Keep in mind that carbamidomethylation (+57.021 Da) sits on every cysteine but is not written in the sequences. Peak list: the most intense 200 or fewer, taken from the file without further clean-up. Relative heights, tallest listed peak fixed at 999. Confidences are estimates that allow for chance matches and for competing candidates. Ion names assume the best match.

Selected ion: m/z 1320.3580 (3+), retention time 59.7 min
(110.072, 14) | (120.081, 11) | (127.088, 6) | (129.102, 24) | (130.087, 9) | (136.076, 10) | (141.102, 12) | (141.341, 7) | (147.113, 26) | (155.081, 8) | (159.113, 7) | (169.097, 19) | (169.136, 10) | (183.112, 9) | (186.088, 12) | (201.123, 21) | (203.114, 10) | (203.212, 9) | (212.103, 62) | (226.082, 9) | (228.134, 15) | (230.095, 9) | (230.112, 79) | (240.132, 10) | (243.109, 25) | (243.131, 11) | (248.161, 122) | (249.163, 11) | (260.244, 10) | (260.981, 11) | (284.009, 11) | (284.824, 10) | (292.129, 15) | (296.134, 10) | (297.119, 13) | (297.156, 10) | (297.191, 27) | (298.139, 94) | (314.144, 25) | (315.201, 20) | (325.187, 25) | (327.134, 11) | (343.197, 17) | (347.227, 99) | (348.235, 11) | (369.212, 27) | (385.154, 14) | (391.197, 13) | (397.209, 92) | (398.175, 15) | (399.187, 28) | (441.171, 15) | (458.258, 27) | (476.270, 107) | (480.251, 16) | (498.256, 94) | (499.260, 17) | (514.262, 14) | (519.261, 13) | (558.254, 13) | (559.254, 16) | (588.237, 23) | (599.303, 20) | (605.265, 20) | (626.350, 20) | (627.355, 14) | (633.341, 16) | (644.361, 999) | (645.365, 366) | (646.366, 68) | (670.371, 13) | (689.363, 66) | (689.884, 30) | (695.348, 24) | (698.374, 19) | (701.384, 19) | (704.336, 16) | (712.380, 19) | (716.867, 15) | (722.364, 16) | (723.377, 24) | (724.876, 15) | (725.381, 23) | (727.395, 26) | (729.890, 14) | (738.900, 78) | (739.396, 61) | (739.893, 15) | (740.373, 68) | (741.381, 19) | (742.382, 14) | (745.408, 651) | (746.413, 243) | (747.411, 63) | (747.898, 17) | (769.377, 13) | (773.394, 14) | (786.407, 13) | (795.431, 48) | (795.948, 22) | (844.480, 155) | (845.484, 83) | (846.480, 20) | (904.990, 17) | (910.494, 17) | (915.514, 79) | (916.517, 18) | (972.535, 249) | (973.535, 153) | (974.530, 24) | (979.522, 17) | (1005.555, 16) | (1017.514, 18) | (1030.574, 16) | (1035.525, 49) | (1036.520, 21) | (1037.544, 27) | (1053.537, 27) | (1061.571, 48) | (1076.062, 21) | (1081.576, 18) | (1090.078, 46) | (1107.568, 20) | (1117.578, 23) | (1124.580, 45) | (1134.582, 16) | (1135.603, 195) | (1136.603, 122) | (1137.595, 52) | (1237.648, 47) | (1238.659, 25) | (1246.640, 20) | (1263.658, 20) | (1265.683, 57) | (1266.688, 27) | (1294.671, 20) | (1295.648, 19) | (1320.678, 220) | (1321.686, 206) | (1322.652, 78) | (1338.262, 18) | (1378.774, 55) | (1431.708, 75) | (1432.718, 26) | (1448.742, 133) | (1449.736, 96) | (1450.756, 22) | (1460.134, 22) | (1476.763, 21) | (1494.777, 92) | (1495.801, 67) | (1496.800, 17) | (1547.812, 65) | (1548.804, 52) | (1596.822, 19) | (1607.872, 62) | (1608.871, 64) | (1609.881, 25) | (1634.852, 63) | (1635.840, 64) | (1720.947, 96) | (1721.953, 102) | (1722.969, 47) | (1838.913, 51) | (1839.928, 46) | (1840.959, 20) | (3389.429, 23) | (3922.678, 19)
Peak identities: 110.07 (imm. H), 120.08 (imm. F), 129.10 (y1-H2O), 130.09 (y1-NH3), 136.08 (imm. Y), 141.10 (int. PA-CO), 147.11 (y1), 169.10 (int. PA), 183.11 (int. SL-H2O), 186.09 (int. AN), 201.12 (int. SL), 212.10 (b3-H2O), 228.13 (int. VQ), 230.11 (b3), 243.11 (int. NQ), 248.16 (y2), 249.16 (y2+i), 292.13 (int. QY), 298.14 (int. PAE), 314.14 (int. ANQ), 315.20 (a4), 325.19 (b4-H2O), 343.20 (b4), 347.23 (y3), 369.21 (int. AVTP), 391.20 (int. GFSV), 397.21 (int. PAEV), 399.19 (int. TPAE), 458.26 (y9^2), 476.27 (y4), 498.26 (int. PAEVT), 499.26 (int. PAEVT+i), 626.35 (y6-H2O), 627.36 (y6-H2O+i), 644.36 (y6), 645.37 (y6+i), 646.37 (y6+2i), 689.36 (b14-H2O^2), 695.35 (int. PYHPSL), 698.37 (b14^2), 712.38 (a7), 722.36 (b7-H2O), 724.88 (y14^2), 725.38 (y14^2+i), 727.40 (y7-H2O), 738.90 (b15-H2O^2), 739.40 (b15-H2O^2+i), 739.89 (b15-H2O^2+2i), 740.37 (b7), 741.38 (b7+i), 742.38 (b7+2i), 745.41 (y7), 746.41 (y7+i), 747.41 (y7+2i), 747.90 (b15^2), 795.43 (b16-H2O^2), 844.48 (y8), 845.48 (y8+i), 846.48 (y8+2i), 915.51 (y9), 916.52 (y9+i), 972.54 (y10), 973.54 (y10+i), 974.53 (y10+2i), 1037.54 (b10), 1117.58 (y11-H2O), 1124.58 (b11), 1135.60 (y11), 1136.60 (y11+i), 1237.65 (b12), 1238.66 (b12+i), 1246.64 (y12-NH3), 1263.66 (y12), 1266.69 (a13), 1294.67 (b13), 1431.71 (y14-NH3), 1432.72 (y14-NH3+i), 1448.74 (y14), 1449.74 (y14+i), 1476.76 (b15-H2O), 1494.78 (b15), 1547.81 (y15), 1548.80 (y15+i), 1607.87 (b16), 1608.87 (b16+i), 1609.88 (b16+2i), 1634.85 (y16), 1720.95 (b17), 1721.95 (b17+i), 1722.97 (b17+2i), 1838.91 (y18), 1839.93 (y18+i)
Top candidate: GATIPYHPSLSLGTVLLSANQGFSVQGQYGAVTPAEVTK
Assignment confidence: very strong
PTMs: none
Elemental formula: C178H280N46O56
Theoretical neutral mass: 3958.0476 Da
Backbone bonds with an ion: 26 of 38
Protein: Poly(rC)-binding protein 4 (PCBP4, P57723)
Protein's organism: Homo sapiens
Neutral mass: 3958.052 Da
Residues the ladder does not order: G1-T3, P5-H7, P8-L10, S18-Q21, G22-F23, Q26-G27, P34-A35

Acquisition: The sample was prepared from Homo sapiens. Cleaved with trypsin. Fragmentation was carried out by HCD.